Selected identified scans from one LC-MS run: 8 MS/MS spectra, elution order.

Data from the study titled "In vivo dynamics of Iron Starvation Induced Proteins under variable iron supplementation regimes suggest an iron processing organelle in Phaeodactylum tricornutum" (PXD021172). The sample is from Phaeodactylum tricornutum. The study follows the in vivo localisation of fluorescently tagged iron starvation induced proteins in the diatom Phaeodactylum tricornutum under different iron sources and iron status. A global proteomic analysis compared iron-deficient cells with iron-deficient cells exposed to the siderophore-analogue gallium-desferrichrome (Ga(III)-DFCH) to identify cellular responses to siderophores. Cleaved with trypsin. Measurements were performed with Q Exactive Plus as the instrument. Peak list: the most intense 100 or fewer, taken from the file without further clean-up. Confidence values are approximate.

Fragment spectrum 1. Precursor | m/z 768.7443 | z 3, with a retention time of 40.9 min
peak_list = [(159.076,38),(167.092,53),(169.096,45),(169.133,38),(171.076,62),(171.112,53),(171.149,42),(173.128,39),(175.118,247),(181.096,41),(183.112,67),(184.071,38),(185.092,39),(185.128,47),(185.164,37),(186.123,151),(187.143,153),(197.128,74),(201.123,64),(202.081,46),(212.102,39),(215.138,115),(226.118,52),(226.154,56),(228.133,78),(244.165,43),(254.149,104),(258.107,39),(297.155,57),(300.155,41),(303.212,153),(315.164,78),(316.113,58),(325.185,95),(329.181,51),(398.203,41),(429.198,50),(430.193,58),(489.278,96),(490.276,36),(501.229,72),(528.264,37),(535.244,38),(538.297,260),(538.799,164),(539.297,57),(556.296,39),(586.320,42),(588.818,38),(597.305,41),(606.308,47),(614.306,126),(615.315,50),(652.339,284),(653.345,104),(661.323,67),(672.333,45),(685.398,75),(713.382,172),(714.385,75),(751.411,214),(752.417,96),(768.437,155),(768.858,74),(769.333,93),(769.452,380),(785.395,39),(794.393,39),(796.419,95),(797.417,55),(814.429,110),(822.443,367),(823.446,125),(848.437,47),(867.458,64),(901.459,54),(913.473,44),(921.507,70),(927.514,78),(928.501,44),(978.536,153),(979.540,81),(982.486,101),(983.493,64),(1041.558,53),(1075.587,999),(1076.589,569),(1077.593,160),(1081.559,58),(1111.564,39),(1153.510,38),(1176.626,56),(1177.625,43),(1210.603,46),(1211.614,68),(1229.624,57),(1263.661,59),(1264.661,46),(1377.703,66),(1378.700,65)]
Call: GKEDALVTLNSTPGVAVYGEKR 0.99
Elemental formula: C100H166N28O34
Monoisotopic mass: 2303.2121 Da
Share of listed intensity explained: 75%
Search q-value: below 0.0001
Precursor neutral mass: 2303.211 Da
Assignments: b2-NH3+ (169.10), internal-VA (171.11), internal-VT-CO (173.13), y1+ (175.12), internal-VT-H2O (183.11), internal-NS-H2O (184.07), internal-AL (185.13), b2+ (186.12), internal-TL-CO (187.14), internal-TL-H2O (197.13), internal-VT (201.12), internal-NS (202.08), internal-TL (215.14), internal-LN (228.13), internal-PGV (254.15), b3-H2O+ (297.16), internal-DAL (300.16), y2+ (303.21), b3+ (315.16), internal-EDA (316.11), internal-PGVA (325.19), internal-TLN (329.18), internal-EDAL (429.20), b4+ (430.19), y4+ (489.28), b5+ (501.23), y10++ (538.30), y10++ isotope (538.80), y10++ 2nd isotope (539.30), a6+ (586.32), y11++ (588.82), b12-H2O++ (606.31), b6+ (614.31), y5+ (652.34), y5+ isotope (653.35), b7+ (713.38), b7+ isotope (714.39), y6+ (751.41), y6+ isotope (752.42), y15++ (796.42), b8+ (814.43), y7+ (822.44), y7+ isotope (823.45), y8+ (921.51), b9+ (927.51), y9+ (978.54), y9+ isotope (979.54), b10+ (1041.56), y10+ (1075.59), y10+ isotope (1076.59), y10+ 2nd isotope (1077.59), b11-NH3+ (1111.56), y11+ (1176.63), y11+ isotope (1177.63), b12-H2O+ (1211.61), b12+ (1229.62), y12+ (1263.66), y12+ isotope (1264.66), y13+ (1377.70), y13+ isotope (1378.70)

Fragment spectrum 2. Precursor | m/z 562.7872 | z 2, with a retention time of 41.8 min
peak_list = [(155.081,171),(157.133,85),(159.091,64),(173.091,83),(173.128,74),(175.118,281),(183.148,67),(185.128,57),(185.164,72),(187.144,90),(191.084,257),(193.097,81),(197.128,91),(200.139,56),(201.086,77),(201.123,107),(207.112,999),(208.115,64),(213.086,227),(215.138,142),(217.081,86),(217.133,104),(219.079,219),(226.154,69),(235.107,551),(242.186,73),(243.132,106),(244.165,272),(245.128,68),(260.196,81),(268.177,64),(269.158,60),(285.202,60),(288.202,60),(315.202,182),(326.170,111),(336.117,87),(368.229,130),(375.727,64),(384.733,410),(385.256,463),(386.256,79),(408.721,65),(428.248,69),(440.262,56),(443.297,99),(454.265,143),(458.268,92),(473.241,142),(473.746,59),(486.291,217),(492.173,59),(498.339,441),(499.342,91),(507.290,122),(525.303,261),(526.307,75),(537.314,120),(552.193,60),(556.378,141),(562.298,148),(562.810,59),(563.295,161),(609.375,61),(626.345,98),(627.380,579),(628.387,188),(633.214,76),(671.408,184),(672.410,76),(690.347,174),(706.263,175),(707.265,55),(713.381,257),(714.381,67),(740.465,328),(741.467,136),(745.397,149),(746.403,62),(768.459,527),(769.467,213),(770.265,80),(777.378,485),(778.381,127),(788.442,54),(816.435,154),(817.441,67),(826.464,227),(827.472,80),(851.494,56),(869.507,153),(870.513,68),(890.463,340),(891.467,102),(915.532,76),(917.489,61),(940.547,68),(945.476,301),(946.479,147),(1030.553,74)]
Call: SFLSGM(ox)PELK 0.99
Elemental formula: C50H81N11O16S
Monoisotopic mass: 1123.5583 Da
Share of listed intensity explained: 26%
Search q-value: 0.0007
Precursor neutral mass: 1123.560 Da
Assignments: a2+ (207.11), a2+ isotope (208.12), b2+ (235.11), y2-H2O+ (242.19), y2+ (260.20), y4+ (486.29), y6-CH4SO+ (626.35), y6+ (690.35), y7-CH4SO+ (713.38), y7-CH4SO+ isotope (714.38), y7+ (777.38), y7+ isotope (778.38), y8-CH4SO+ (826.46), y8-CH4SO+ isotope (827.47), y8+ (890.46), y8+ isotope (891.47)
Likely also present: M(ox)ATDGYDFPDIKAPK (3+), giving b2+ (219.08), y2+ (244.17), y3+ (315.20), y4+ (443.30), b5+ (492.17), y5+ (556.38), y6+ (671.41), y7+ (768.46), b7+ (770.27), y8+ (915.53), y9+ (1030.55)

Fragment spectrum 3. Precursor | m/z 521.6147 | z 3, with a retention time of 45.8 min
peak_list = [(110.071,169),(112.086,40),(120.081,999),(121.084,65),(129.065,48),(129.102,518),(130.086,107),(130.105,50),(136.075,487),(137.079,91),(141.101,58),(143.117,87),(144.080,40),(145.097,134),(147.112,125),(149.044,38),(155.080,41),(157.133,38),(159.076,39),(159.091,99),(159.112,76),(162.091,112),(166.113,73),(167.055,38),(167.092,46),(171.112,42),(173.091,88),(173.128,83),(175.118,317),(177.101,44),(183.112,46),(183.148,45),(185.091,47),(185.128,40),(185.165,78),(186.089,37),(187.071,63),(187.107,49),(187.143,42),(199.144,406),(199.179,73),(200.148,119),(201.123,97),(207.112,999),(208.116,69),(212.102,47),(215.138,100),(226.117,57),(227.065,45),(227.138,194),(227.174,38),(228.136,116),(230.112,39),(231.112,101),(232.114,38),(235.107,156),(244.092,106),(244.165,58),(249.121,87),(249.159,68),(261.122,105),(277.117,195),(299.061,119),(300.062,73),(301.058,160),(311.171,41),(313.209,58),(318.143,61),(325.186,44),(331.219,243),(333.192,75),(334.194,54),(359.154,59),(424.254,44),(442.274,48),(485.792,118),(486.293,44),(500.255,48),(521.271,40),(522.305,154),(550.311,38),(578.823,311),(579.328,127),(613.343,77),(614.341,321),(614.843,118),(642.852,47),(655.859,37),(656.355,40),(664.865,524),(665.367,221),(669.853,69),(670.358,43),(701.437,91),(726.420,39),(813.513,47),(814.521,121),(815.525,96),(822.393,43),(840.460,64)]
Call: SFTAGEINILADRR 0.99
Elemental formula: C67H111N21O22
Monoisotopic mass: 1561.8213 Da
Share of listed intensity explained: 52%
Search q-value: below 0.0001
Precursor neutral mass: 1561.822 Da
Assignments: Imm-R-NH3 (112.09), Imm-F (120.08), Imm-F isotope (121.08), internal-AG (129.07), internal-TA-CO (145.10), internal-TA-H2O (155.08), internal-LA-CO (157.13), internal-GE-CO (159.08), y2++ (166.11), internal-TA (173.09), y1+ (175.12), internal-LA (185.13), internal-GE (187.07), internal-IL-CO (199.18), a2+ (207.11), a2+ isotope (208.12), internal-TAG-H2O (212.10), internal-IL (227.17), internal-TAG (230.11), internal-FT-H2O (231.11), internal-FT-H2O isotope (232.11), b2+ (235.11), internal-FT (249.12), y2-H2O+ (313.21), b3-H2O+ (318.14), y2+ (331.22), internal-TAGE (359.15), y8++ (485.79), y8++ isotope (486.29), y4-NH3+ (500.26), y9++ (550.31), y10++ (578.82), y10++ isotope (579.33), y5-NH3+ (613.34), y11++ (614.34), y11++ isotope (614.84), y12-H2O++ (655.86), y12-NH3++ (656.36), y12++ (664.87), y12++ isotope (665.37), y6-NH3+ (726.42), y7-NH3+ (840.46)

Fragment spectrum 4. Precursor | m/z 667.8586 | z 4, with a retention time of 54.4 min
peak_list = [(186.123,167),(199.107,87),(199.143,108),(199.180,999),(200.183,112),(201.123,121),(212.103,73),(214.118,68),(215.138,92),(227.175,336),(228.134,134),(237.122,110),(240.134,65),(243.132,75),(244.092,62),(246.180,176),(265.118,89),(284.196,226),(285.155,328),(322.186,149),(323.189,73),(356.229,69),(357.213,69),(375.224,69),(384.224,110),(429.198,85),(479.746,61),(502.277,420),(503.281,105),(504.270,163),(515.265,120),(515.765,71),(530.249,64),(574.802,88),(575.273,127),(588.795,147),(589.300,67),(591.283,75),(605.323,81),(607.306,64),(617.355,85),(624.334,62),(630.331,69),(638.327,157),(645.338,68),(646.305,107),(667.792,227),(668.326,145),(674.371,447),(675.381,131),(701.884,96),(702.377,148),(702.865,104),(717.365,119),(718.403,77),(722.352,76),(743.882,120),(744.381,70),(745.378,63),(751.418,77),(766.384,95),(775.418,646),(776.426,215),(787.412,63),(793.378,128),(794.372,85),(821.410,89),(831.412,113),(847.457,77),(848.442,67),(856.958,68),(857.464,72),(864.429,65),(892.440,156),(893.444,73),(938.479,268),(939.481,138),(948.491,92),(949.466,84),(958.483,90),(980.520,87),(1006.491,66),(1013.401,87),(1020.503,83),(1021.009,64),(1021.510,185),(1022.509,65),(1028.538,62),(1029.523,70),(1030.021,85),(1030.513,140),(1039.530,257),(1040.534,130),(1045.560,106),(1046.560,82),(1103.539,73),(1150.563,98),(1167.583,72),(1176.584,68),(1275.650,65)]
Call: LLGLNVAGTHAHAFVQTYTGLEEVK 0.99
Elemental formula: C121H190N32O36
Monoisotopic mass: 2667.4021 Da
Share of listed intensity explained: 45%
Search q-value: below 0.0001
Precursor neutral mass: 2667.405 Da
Assignments: a2+ (199.18), a2+ isotope (200.18), b2+ (227.18), internal-VAG (228.13), y2+ (246.18), b3+ (284.20), internal-GLN (285.16), y3-H2O+ (357.21), y3+ (375.22), internal-GLNV (384.22), internal-GLEE (429.20), y4+ (504.27), y5+ (617.36), y6+ (674.37), b14++ (701.88), b15++ (751.42), y7+ (775.42), y7+ isotope (776.43), b17-H2O++ (856.96), b17-H2O++ isotope (857.46), y8+ (938.48), y8+ isotope (939.48), y9-H2O+ (1021.51), y9-H2O+ isotope (1022.51), y9+ (1039.53), y9+ isotope (1040.53), y10-NH3+ (1150.56), y10+ (1167.58)

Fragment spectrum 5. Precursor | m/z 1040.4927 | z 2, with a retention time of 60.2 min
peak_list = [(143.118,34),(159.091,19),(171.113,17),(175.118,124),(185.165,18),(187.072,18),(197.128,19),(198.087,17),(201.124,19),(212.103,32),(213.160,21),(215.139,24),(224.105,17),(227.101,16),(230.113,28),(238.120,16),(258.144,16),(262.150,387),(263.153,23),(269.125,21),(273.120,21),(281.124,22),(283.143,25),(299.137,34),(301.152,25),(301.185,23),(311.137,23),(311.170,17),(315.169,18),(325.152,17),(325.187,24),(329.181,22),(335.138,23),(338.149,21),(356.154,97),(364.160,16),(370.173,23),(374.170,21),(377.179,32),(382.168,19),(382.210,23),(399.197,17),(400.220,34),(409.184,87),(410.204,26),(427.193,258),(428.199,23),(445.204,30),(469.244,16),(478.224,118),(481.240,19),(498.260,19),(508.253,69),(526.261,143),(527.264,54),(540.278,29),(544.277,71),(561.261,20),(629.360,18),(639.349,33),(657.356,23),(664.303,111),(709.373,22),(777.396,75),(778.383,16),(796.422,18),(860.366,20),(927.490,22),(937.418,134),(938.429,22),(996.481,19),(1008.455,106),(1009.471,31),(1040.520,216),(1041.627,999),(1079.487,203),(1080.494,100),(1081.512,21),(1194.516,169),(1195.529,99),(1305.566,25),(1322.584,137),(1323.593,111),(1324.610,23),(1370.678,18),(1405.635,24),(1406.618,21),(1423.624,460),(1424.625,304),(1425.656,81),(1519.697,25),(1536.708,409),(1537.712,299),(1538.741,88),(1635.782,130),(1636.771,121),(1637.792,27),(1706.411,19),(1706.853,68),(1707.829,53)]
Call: GSAGTAVITQDAAC(cam)LWTDSR 0.99
Elemental formula: C86H138N26O32S
Monoisotopic mass: 2078.9691 Da
Share of listed intensity explained: 63%
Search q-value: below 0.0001
Precursor neutral mass: 2078.971 Da
Assignments: internal-AV-CO (143.12), Imm-W (159.09), internal-AV (171.11), y1+ (175.12), internal-VI-CO (185.17), internal-DA (187.07), internal-IT-H2O (197.13), b3-H2O+ (198.09), internal-TQ-H2O (212.10), internal-VI (213.16), internal-IT (215.14), internal-TQ (230.11), y2+ (262.15), y2+ isotope (263.15), b4+ (273.12), internal-AGTA (301.15), internal-GTAV (329.18), b5-H2O+ (356.15), b5+ (374.17), y3+ (377.18), b6-H2O+ (427.19), b6-H2O+ isotope (428.20), b6+ (445.20), y4+ (478.22), b7-H2O+ (526.26), b7-H2O+ isotope (527.26), b7+ (544.28), a8+ (629.36), b8-H2O+ (639.35), b8+ (657.36), y5+ (664.30), y6+ (777.40), y7+ (937.42), y7+ isotope (938.43), y8+ (1008.46), y9+ (1079.49), y9+ isotope (1080.49), y10+ (1194.52), y10+ isotope (1195.53), y11-NH3+ (1305.57), y11+ (1322.58), y11+ isotope (1323.59), y12+ (1423.62), y12+ isotope (1424.63), y13-NH3+ (1519.70), y13+ (1536.71), y13+ isotope (1537.71), y14+ (1635.78)

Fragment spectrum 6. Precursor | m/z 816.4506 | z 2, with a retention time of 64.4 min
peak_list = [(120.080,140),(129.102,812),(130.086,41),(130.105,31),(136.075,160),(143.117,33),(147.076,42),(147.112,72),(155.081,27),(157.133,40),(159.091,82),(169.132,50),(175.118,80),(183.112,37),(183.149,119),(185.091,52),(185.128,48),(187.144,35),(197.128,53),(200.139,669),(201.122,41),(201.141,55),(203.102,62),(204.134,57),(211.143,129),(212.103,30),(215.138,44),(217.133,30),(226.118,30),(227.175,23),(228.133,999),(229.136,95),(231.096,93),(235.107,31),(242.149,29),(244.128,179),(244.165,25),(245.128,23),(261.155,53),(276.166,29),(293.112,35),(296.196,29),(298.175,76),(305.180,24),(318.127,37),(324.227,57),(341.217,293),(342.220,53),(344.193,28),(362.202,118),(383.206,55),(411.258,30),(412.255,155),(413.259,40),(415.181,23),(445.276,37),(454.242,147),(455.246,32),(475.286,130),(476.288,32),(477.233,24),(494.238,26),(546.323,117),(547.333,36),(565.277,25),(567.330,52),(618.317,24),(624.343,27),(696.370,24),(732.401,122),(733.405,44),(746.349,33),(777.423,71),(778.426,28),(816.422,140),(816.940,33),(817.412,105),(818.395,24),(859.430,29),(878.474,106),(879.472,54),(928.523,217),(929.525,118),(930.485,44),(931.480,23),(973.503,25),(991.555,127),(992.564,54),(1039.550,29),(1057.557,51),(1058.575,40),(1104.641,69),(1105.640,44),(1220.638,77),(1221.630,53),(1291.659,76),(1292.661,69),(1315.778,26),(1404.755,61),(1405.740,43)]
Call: TESPIILTGFQALNK 0.90
Elemental formula: C74H122N18O23
Monoisotopic mass: 1630.8930 Da
Share of listed intensity explained: 25%
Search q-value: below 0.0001
Precursor neutral mass: 1630.887 Da
Assignments: Imm-F (120.08), y1-H2O+ (129.10), y1-NH3+ (130.09), y1-H2O+ isotope (130.11), y1+ (147.11), a2+ (203.10), b2+ (231.10), y2-NH3+ (244.13), y2+ (261.16), b3+ (318.13), b4+ (415.18), y4+ (445.28), y7+ (777.42), y7+ isotope (778.43), y8+ (878.47), y8+ isotope (879.47), y9+ (991.56), y9+ isotope (992.56), y10+ (1104.64), y10+ isotope (1105.64)

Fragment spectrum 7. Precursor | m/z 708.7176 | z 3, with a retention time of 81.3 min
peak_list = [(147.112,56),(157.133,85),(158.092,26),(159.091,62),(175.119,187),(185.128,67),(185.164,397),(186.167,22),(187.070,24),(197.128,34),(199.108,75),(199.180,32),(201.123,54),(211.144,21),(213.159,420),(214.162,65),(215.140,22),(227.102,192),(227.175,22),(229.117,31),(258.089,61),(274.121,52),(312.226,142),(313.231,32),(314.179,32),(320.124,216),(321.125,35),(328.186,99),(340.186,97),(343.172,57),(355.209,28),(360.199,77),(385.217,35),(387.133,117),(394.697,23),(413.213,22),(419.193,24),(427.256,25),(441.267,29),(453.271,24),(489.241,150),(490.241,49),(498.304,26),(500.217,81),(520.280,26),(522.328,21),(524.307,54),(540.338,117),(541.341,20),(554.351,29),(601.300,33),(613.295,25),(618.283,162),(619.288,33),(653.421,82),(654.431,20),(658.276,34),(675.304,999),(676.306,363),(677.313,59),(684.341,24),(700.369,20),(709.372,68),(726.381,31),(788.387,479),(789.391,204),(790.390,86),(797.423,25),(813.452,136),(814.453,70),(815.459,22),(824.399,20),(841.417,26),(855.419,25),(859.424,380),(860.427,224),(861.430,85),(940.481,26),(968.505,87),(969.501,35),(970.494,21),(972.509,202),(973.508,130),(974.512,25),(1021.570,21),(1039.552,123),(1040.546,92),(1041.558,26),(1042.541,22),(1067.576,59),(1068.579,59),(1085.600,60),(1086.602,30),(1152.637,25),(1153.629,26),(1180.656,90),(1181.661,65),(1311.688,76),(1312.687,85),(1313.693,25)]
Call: IVVLDIC(cam)PELLAIGEENAR 0.99
Elemental formula: C93H158N24O30S
Monoisotopic mass: 2123.1296 Da
Share of listed intensity explained: 84%
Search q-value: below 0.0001
Precursor neutral mass: 2123.131 Da
Assignments: internal-LA-CO (157.13), y1-NH3+ (158.09), y1+ (175.12), internal-LA (185.13), a2+ (185.16), a2+ isotope (186.17), internal-GE (187.07), internal-PE-CO (199.11), internal-LL-CO (199.18), internal-LD-CO (201.12), b2+ (213.16), b2+ isotope (214.16), internal-PE (227.10), internal-LL (227.18), internal-LD (229.12), internal-C(cam)P (258.09), internal-IC(cam) (274.12), b3+ (312.23), b3+ isotope (313.23), internal-VLD (328.19), internal-PEL (340.19), y3-NH3+ (343.17), y3+ (360.20), internal-C(cam)PE (387.13), y7++ (394.70), internal-VVLD (427.26), internal-VLDI (441.27), internal-PELL (453.27), y4+ (489.24), y4+ isotope (490.24), internal-IC(cam)PE (500.22), b5-H2O+ (522.33), internal-PELLA (524.31), b5+ (540.34), b5+ isotope (541.34), y5+ (618.28), y5+ isotope (619.29), b6+ (653.42), b6+ isotope (654.43), y6-NH3+ (658.28), y6+ (675.30), y6+ isotope (676.31), y6+ 2nd isotope (677.31), y7+ (788.39), y7+ isotope (789.39), y7+ 2nd isotope (790.39), b7+ (813.45), b7+ isotope (814.45), b7+ 2nd isotope (815.46), y8-H2O+ (841.42), y8+ (859.42), y8+ isotope (860.43), y8+ 2nd isotope (861.43), y9+ (972.51), y9+ isotope (973.51), y9+ 2nd isotope (974.51), b9+ (1039.55), y10-H2O+ (1067.58), y10-H2O+ isotope (1068.58), y10+ (1085.60), y10+ isotope (1086.60), b10+ (1152.64), y12+ (1311.69), y12+ isotope (1312.69), y12+ 2nd isotope (1313.69)

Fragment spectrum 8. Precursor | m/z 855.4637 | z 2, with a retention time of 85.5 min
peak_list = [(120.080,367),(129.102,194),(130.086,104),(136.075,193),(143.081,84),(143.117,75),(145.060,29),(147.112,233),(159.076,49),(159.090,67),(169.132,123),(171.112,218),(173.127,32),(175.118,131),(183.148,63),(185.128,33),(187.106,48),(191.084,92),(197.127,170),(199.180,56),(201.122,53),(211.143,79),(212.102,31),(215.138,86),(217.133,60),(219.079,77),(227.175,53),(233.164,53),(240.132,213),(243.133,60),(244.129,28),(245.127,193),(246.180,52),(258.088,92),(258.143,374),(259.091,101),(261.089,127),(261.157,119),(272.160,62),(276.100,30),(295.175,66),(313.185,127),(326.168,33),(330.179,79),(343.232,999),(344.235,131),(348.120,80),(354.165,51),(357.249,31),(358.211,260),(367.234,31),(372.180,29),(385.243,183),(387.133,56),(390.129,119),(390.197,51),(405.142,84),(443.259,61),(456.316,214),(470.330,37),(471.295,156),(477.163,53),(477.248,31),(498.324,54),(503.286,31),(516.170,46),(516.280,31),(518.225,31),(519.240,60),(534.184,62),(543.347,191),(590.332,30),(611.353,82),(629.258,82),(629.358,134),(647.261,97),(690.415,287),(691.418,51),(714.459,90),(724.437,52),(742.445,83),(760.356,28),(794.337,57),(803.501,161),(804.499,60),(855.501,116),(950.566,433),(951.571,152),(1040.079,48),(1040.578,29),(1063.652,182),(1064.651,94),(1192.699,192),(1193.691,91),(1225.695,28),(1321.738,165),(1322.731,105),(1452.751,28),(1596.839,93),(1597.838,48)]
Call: IGSMEEIFLFSLPVK 0.99
Elemental formula: C81H128N16O22S
Monoisotopic mass: 1708.9110 Da
Share of listed intensity explained: 69%
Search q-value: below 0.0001
Precursor neutral mass: 1708.913 Da
Assignments: Imm-F (120.08), y1-H2O+ (129.10), y1-NH3+ (130.09), a2+ (143.12), internal-GS (145.06), y1+ (147.11), internal-PV-CO (169.13), b2+ (171.11), internal-SL-CO (173.13), internal-LP-CO (183.15), internal-SM-CO (191.08), internal-PV (197.13), internal-SL (201.12), internal-LP (211.14), internal-EI-CO (215.14), internal-SM (219.08), internal-IF-CO (233.16), b3-H2O+ (240.13), internal-EI (243.13), y2+ (246.18), internal-GSM-H2O (258.09), b3+ (258.14), internal-EE (259.09), internal-ME (261.09), internal-IF (261.16), internal-GSM (276.10), y3+ (343.23), y3+ isotope (344.24), internal-SME (348.12), internal-MEE (390.13), internal-EIF (390.20), internal-GSME (405.14), y4+ (456.32), internal-SMEE (477.16), internal-EIFL (503.29), b5+ (518.23), internal-EEIF (519.24), y5+ (543.35), b6-H2O+ (629.26), b6+ (647.26), y6+ (690.42), y6+ isotope (691.42), b7+ (760.36), y7+ (803.50), y7+ isotope (804.50), y8+ (950.57), y8+ isotope (951.57), y9+ (1063.65), y9+ isotope (1064.65), y10+ (1192.70), y11+ (1321.74), y11+ isotope (1322.73), y14+ (1596.84), y14+ isotope (1597.84)